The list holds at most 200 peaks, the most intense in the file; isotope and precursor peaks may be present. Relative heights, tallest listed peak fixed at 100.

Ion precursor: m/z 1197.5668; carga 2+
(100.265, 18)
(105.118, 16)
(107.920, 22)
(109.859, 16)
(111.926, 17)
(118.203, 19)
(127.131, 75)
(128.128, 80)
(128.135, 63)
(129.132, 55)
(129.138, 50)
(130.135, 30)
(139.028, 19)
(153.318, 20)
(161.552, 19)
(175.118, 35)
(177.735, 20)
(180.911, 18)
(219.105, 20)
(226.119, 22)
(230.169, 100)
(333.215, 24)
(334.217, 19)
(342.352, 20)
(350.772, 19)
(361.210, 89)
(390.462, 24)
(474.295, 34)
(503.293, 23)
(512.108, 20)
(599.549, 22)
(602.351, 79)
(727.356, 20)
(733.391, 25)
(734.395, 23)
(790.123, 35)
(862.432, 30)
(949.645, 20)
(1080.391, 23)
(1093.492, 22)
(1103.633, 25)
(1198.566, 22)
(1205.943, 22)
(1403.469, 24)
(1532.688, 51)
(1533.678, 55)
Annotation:
175.118: y1 +R
503.293: y4 +TVQ
1532.688: y14
361.210: b1 +(+229.16)-M
474.295: b2 +I
602.351: b3 +Q
733.391: b4 +M
862.432: b5 +E
333.215: a1
226.119: internal GAP
230.169: intact tag
127.131: tag reporter
128.128: tag reporter
128.135: tag reporter
129.132: tag reporter
129.138: tag reporter
130.135: tag reporter
734.395: b4 13C
1533.678: y14 13C
Ranking:
1. (+229.16)-MIQMEPQFGGAPC(+45.99)PETVQR	90%
Molecular formula: C99[13C]4H165N26[15N]O30S4 | Theoretical neutral mass: 2393.1203 Da | Backbone bonds with an ion: 7 of 18 | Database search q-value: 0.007 | Protein's organism: Oryctolagus cuniculus | Observed mass: 2393.119 Da

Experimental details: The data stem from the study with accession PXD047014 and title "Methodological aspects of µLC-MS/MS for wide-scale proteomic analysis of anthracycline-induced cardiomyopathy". Species: Oryctolagus cuniculus. Conditions of this sample: strain: New Zealand White; material: left ventricular myocardium; tmt channels: daunorubicin-treated and saline control, 3 animals each. Proteins were digested with trypsin. MS/MS on Q Exactive, fragmentation by HCD.